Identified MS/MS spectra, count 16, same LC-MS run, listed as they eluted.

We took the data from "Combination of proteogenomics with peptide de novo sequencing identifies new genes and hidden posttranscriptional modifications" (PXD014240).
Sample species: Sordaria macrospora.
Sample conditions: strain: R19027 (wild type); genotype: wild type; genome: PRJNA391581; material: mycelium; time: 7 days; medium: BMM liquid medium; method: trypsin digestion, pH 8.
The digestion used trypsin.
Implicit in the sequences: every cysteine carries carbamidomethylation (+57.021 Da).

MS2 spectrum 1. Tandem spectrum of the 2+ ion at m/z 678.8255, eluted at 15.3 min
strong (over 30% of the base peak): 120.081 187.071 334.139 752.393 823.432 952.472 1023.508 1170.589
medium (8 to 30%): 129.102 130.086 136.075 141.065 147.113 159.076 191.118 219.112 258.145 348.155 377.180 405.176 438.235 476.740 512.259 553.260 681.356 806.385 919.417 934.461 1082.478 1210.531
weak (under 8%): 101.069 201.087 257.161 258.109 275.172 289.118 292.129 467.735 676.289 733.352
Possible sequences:
#1 GEFAEAAKDYQK [99%]
Monoisotopic mass: 1355.6357 Da
Observed mass: 1355.636 Da
Labelled peaks:
101.07,imm. Q
120.08,imm. F
129.10,y(1)-H2O
130.09,y(1)-NH3
136.08,imm. Y
147.11,y(1)
159.08,a(2)
187.07,b(2)
191.12,int. FA-CO
201.09,int. AE
219.11,int. FA
257.16,y(2)-H2O
258.15,y(2)-NH3
275.17,y(2)
292.13,int. YQ
334.14,b(3)
348.16,int. EFA
377.18,a(4)
405.18,b(4)
438.24,y(3)
467.74,y(8)-H2O 2+
476.74,y(8) 2+
512.26,y(9) 2+
553.26,y(4)
676.29,b(7)
681.36,y(5)
752.39,y(6)
823.43,y(7)
919.42,b(9)
934.46,y(8)-H2O
952.47,y(8)
1023.51,y(9)
1082.48,b(10)
1170.59,y(10)
1210.53,b(11)

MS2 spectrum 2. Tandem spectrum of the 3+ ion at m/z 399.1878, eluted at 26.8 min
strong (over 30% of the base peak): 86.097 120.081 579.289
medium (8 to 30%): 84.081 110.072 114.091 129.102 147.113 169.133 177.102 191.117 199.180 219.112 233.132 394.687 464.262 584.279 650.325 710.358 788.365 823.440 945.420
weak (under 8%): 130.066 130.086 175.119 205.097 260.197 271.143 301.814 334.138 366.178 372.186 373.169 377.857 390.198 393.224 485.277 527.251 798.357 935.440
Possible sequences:
#1 M[+15.9949]IFGFGHQDK [90%]
Monoisotopic mass: 1194.5492 Da
Observed mass: 1194.542 Da
Labelled peaks:
84.08,imm. K-NH3
86.10,imm. L/I
110.07,imm. H
120.08,imm. F
129.10,y(1)-H2O
130.09,y(1)-NH3
147.11,y(1)
177.10,int. FG-CO
205.10,int. FG
233.13,a(2)
366.18,y(6) 2+
372.19,y(3)-H2O
373.17,y(3)-NH3
377.86,parent-CH4SO 3+
390.20,y(3)
394.69,y(7) 2+
527.25,y(4)
584.28,y(5)
788.37,y(7)
935.44,y(8)
Probable co-eluting peptide: FADAFAR (2+, m/z 399.20): y(1) 175.12, b(2) 219.11, b(3) 334.14, y(3) 393.22, y(4) 464.26, y(5) 579.29, y(6) 650.33

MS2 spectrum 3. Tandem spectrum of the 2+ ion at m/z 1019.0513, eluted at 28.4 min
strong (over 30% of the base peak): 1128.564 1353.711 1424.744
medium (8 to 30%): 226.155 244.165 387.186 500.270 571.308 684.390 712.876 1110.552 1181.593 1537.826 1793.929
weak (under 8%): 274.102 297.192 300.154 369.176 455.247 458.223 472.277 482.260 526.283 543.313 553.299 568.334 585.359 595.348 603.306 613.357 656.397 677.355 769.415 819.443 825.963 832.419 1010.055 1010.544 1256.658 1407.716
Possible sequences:
#1 LSGELIAPKPAQTQSSGQPK [90%]
Monoisotopic mass: 2036.0902 Da
Observed mass: 2036.088 Da
Labelled peaks:
226.16,y(2)-H2O
244.17,y(2)
274.10,int. SGE
297.19,int. APK
300.15,int. GEL
369.18,b(4)-H2O
387.19,b(4)
472.28,a(5)
482.26,b(5)-H2O
500.27,b(5)
585.36,a(6)
595.35,b(6)-H2O
603.31,y(6)
613.36,b(6)
656.40,a(7)
677.36,y(13) 2+
684.39,b(7)
712.88,y(14) 2+
769.42,y(15) 2+
825.96,y(16) 2+
832.42,y(8)
1010.06,parent-H2O 2+
1010.54,parent-NH3 2+
1110.55,y(11)-H2O
1128.56,y(11)
1256.66,y(12)
1353.71,y(13)
1407.72,y(14)-NH3
1424.74,y(14)
1537.83,y(15)
1793.93,b(18)

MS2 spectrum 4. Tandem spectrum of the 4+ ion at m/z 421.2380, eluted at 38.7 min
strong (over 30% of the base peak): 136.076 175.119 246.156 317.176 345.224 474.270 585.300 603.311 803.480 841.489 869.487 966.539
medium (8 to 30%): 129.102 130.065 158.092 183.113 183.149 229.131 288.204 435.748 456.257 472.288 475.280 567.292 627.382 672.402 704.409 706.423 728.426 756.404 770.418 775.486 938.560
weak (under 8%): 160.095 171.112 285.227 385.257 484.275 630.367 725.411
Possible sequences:
#1 IKVHEVYPLEEVAR [99%]
Monoisotopic mass: 1680.9199 Da
Observed mass: 1680.923 Da
Labelled peaks:
136.08,imm. Y
158.09,y(1)-NH3
171.11,int. VA
175.12,y(1)
229.13,y(2)-NH3
246.16,y(2)
345.22,y(3)
456.26,y(4)-H2O
474.27,y(4)
585.30,y(5)-H2O
603.31,y(5)
706.42,b(6)
841.49,a(7)
869.49,b(7)
966.54,b(8)

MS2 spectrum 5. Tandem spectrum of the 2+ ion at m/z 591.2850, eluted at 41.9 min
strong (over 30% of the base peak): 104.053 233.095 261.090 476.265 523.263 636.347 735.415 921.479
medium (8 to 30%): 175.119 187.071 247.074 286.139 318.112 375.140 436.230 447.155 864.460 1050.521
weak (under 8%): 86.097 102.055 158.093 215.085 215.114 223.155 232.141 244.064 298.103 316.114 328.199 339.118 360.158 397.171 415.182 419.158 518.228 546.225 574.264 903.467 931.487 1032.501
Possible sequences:
#1 MEGEVISGFGR [99%]
Monoisotopic mass: 1180.5547 Da
Observed mass: 1180.555 Da
Labelled peaks:
86.10,imm. L/I
102.06,imm. E
104.05,imm. M
158.09,y(1)-NH3
175.12,y(1)
187.07,int. EG
215.11,y(2)-NH3
232.14,y(2)
233.10,a(2)
261.09,b(2)
286.14,int. GEV
298.10,int. EGE-H2O
316.11,int. EGE
318.11,b(3)
415.18,int. EGEV
419.16,a(4)
436.23,y(4)
447.16,b(4)
518.23,a(5)
523.26,y(5)
546.23,b(5)
636.35,y(6)
735.42,y(7)
864.46,y(8)
903.47,y(9)-H2O
921.48,y(9)
1050.52,y(10)

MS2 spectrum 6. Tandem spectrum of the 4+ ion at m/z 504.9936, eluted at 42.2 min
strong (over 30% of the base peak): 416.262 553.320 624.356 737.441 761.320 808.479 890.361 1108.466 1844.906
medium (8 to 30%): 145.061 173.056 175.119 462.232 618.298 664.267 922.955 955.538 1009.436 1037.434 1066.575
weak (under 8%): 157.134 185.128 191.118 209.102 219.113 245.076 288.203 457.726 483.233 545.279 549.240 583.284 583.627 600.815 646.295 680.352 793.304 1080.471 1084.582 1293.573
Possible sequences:
#1 GDPDRNYDEFALAHQLR [99%]
Monoisotopic mass: 2015.9450 Da
Observed mass: 2015.945 Da
Labelled peaks:
145.06,a(2)
157.13,int. AL-CO
173.06,b(2)
175.12,y(1)
185.13,int. AL
191.12,int. FA-CO
209.10,int. AH
219.11,int. FA
245.08,int. DE
288.20,y(2)
416.26,y(3)
483.23,int. PDRN
549.24,int. DRNY
553.32,y(4)
583.28,y(14) 3+
624.36,y(5)
646.30,int. PDRNY
737.44,y(6)
761.32,int. PDRNYD
808.48,y(7)
922.96,y(15) 2+
955.54,y(8)
1066.58,y(9)-H2O
1084.58,y(9)
1844.91,y(15)

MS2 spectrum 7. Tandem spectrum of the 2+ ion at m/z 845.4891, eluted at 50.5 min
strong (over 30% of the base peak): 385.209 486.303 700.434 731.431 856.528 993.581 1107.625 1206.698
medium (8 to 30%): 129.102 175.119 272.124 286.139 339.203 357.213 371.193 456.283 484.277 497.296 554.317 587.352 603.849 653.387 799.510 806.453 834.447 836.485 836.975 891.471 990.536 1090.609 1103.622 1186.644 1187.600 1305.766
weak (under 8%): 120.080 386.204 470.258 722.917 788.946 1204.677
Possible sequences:
#1 LDGVVVNHGVLTPITR [99%]
Monoisotopic mass: 1688.9574 Da
Observed mass: 1688.964 Da
Labelled peaks:
175.12,y(1)
272.12,int. DGV
286.14,b(3)
357.21,a(4)
371.19,int. DGVV
385.21,b(4)
456.28,a(5)
484.28,b(5)
486.30,y(4)
497.30,y(9) 2+
554.32,y(10) 2+
587.35,y(5)
603.85,y(11) 2+
653.39,y(12) 2+
700.43,y(6)
722.92,y(14)-NH3 2+
731.43,y(14) 2+
788.95,y(15) 2+
799.51,y(7)
806.45,a(8)
834.45,b(8)
836.49,parent-H2O 2+
836.98,parent-NH3 2+
856.53,y(8)
891.47,b(9)
990.54,b(10)
993.58,y(9)
1090.61,y(10)-NH3
1103.62,b(11)
1107.63,y(10)
1204.68,b(12)
1206.70,y(11)
1305.77,y(12)

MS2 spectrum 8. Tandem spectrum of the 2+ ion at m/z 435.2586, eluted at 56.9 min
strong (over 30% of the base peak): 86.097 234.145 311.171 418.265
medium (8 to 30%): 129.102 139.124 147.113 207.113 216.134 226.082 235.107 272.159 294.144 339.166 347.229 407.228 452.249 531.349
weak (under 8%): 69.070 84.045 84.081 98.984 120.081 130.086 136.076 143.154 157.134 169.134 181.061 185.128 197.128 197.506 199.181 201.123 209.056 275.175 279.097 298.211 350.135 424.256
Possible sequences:
#1 [-17.0265]-QNIIALSK [99%]
Monoisotopic mass: 868.5018 Da
Observed mass: 868.503 Da
Labelled peaks:
84.05,a(1)
84.08,imm. K-NH3
86.10,imm. L/I
129.10,y(1)-H2O
130.09,y(1)-NH3
147.11,y(1)
157.13,int. IA-CO
185.13,int. IA
201.12,y(4)-NH3 2+
209.06,b(2)-NH3
216.13,y(2)-H2O
226.08,b(2)
234.15,y(2)
272.16,int. ALS
298.21,int. IIA
311.17,a(3)
339.17,b(3)
347.23,y(3)
418.27,y(4)
424.26,a(4)
452.25,b(4)
531.35,y(5)

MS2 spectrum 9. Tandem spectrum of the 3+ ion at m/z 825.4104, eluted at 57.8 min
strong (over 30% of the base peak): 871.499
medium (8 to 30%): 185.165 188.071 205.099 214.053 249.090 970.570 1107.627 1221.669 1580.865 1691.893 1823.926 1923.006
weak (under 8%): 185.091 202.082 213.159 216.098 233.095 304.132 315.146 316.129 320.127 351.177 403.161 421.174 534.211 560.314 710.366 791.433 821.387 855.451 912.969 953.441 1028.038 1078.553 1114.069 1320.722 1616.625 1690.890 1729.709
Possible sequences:
#1 TM[+15.9949]ATMVDQPYVNHVPTLTGGIGR [99%]
Monoisotopic mass: 2473.2094 Da
Observed mass: 2473.209 Da
Labelled peaks:
185.09,b(2)-CH4SO
205.10,int. TM-CO
216.10,int. TGG
233.10,int. TM
249.09,b(2)
304.13,int. ATM
320.13,b(3)
351.18,int. VNH
403.16,b(4)-H2O
421.17,b(4)
560.31,y(6)
710.37,int. PYVNHV
871.50,y(9)
970.57,y(10)
1107.63,y(11)
1221.67,y(12)
1580.87,y(15)
1690.89,y(16)-H2O
1691.89,y(16)-NH3
1823.93,y(17)
1923.01,y(18)

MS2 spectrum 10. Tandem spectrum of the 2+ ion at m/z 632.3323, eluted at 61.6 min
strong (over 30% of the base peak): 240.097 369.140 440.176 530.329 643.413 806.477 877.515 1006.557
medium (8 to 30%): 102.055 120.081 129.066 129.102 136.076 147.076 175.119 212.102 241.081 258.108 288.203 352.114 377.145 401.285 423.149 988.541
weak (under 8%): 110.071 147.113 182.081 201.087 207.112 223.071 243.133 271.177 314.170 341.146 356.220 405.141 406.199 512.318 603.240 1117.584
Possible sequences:
#1 EQEAYLELLR [99%]
Monoisotopic mass: 1262.6507 Da
Observed mass: 1262.650 Da
Labelled peaks:
102.06,a(1)
136.08,imm. Y
175.12,y(1)
201.09,int. EA
240.10,b(2)-H2O
241.08,b(2)-NH3
243.13,int. LE
258.11,b(2)
271.18,y(2)-NH3
288.20,y(2)
356.22,int. LEL
369.14,b(3)-H2O
401.29,y(3)
406.20,int. YLE
440.18,b(4)-H2O
512.32,y(4)-H2O
530.33,y(4)
603.24,b(5)-H2O
643.41,y(5)
806.48,y(6)
877.52,y(7)
988.54,y(8)-H2O
1006.56,y(8)
1117.58,y(9)-NH3

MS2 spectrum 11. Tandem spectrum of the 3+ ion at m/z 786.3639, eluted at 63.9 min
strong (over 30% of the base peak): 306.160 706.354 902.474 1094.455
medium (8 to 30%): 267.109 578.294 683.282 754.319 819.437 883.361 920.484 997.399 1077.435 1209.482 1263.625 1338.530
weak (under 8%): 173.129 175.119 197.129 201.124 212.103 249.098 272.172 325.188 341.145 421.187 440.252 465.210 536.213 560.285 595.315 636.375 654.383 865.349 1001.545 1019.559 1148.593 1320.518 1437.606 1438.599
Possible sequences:
#1 HEPTIQLTVEDPNEAFDDMR [99%]
Monoisotopic mass: 2356.0641 Da
Observed mass: 2356.070 Da
Labelled peaks:
173.13,int. TV-CO
175.12,y(1)
201.12,int. TV
212.10,int. PN
249.10,b(2)-H2O
267.11,b(2)
306.16,y(2)
341.15,int. PNE
421.19,y(3)
440.25,int. PTIQ
465.21,b(4)
536.21,y(4)
560.29,b(5)-H2O
578.29,b(5)
654.38,int. PTIQLT
683.28,y(5)
706.35,b(6)
754.32,y(6)
819.44,b(7)
865.35,y(7)-H2O
883.36,y(7)
902.47,b(8)-H2O
920.48,b(8)
997.40,y(8)
1001.55,b(9)-H2O
1019.56,b(9)
1077.44,y(9)-NH3
1094.46,y(9)
1148.59,b(10)
1209.48,y(10)
1263.63,b(11)
1320.52,y(11)-H2O
1338.53,y(11)
1437.61,y(12)
1438.60,y(12) 13C

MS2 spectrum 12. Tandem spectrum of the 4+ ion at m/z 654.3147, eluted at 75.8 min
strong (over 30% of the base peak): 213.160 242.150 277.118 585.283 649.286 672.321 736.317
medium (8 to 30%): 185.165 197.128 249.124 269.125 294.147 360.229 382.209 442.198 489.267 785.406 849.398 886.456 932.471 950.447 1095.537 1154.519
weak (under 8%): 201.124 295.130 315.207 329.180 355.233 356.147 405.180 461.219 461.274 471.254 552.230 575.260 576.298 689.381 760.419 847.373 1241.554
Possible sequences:
#1 GAIISAAGDSTWAATSGFTLSPEEM[+15.9949]K [90%]
Monoisotopic mass: 2613.2268 Da
Observed mass: 2613.230 Da
Labelled peaks:
201.12,int. IS
242.15,b(3)
249.12,int. FT
277.12,y(2)-NH3
294.15,y(2)
355.23,b(4)
356.15,int. PEE
405.18,y(3)-H2O
552.23,y(4)
585.28,y(5)-CH4SO
649.29,y(5)
672.32,y(6)-CH4SO
736.32,y(6)
785.41,y(7)-CH4SO
849.40,y(7)
950.45,y(8)
1154.52,y(10)
1241.55,y(11)

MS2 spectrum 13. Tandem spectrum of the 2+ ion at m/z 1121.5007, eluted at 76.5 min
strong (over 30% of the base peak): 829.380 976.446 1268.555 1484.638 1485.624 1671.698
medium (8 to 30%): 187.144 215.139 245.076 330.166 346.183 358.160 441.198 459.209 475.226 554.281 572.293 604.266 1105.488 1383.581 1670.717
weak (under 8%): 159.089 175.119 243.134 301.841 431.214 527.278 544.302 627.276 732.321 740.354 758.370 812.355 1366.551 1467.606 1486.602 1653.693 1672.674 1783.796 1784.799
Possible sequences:
#1 TIDELWTDYEFPQEEGNR [99%]
Monoisotopic mass: 2240.9862 Da
Observed mass: 2240.987 Da
Labelled peaks:
159.09,imm. W
175.12,y(1)
187.14,a(2)
215.14,b(2)
243.13,int. EL
245.08,int. DE
330.17,b(3)
346.18,y(3)
358.16,int. IDE
431.21,a(4)
441.20,b(4)-H2O
459.21,b(4)
475.23,y(4)
544.30,a(5)
554.28,b(5)-H2O
572.29,b(5)
604.27,y(5)
732.32,y(6)
740.35,b(6)-H2O
758.37,b(6)
812.36,y(7)-NH3
829.38,y(7)
976.45,y(8)
1105.49,y(9)
1268.56,y(10)
1366.55,y(11)-NH3
1383.58,y(11)
1467.61,y(12)-NH3
1484.64,y(12)
1653.69,y(13)-NH3
1670.72,y(13)
1783.80,y(14)
1784.80,y(14) 13C

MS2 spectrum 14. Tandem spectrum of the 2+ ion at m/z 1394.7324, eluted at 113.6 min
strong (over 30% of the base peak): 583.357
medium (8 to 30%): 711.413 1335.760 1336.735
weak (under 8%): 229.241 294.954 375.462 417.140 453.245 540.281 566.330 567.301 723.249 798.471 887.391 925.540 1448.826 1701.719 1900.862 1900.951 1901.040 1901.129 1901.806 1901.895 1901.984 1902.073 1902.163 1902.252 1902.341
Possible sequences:
#1 [+42.0106]-SMSSPLNQPNLELPAEITLQPPLTR [90%]
Monoisotopic mass: 2787.4477 Da
Observed mass: 2787.450 Da
Labelled peaks:
417.14,b(4)-H2O
453.25,int. PLNQ
566.33,y(5)-NH3
583.36,y(5)
711.41,y(6)
887.39,b(8)
925.54,y(8)
1335.76,y(12)
1448.83,y(13)
1902.07,y(17)

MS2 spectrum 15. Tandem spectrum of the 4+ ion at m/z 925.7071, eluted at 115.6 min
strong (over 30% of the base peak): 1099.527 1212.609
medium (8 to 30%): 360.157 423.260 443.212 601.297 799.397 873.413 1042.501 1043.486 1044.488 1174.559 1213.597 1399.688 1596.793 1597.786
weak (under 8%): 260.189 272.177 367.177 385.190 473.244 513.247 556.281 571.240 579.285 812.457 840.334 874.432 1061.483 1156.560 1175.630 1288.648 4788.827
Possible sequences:
#1 MLDIQSGQSTLLVDDLSASEPTWIGDDEFLYLK [90%]
Monoisotopic mass: 3698.7913 Da
Observed mass: 3698.799 Da
Labelled peaks:
360.16,b(3)
423.26,y(3)
443.21,int. LVDD
473.24,b(4)
513.25,y(8)-NH3 2+
601.30,b(5)
812.46,y(6)
873.41,b(8)
1042.50,y(8)
1043.49,b(10)-H2O
1061.48,b(10)
1099.53,y(9)
1156.56,b(11)-H2O
1174.56,b(11)
1212.61,y(10)
1596.79,y(13)
1597.79,y(13) 13C

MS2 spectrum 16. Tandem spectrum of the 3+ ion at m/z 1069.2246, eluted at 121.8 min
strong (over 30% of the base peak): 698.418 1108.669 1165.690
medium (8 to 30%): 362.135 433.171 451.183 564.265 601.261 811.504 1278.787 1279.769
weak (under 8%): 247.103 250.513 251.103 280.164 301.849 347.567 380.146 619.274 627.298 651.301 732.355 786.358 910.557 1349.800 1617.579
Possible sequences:
#1 DYTAISVSQLDDQVASYALGPTVLPALLER [90%]
Monoisotopic mass: 3204.6554 Da
Observed mass: 3204.652 Da
Labelled peaks:
251.10,a(2)
362.14,b(3)-H2O
380.15,b(3)
433.17,b(4)-H2O
451.18,b(4)
564.27,b(5)
651.30,b(6)
698.42,y(6)
732.36,b(7)-H2O
811.50,y(7)
910.56,y(8)
1108.67,y(10)
1165.69,y(11)
1278.79,y(12)
1349.80,y(13)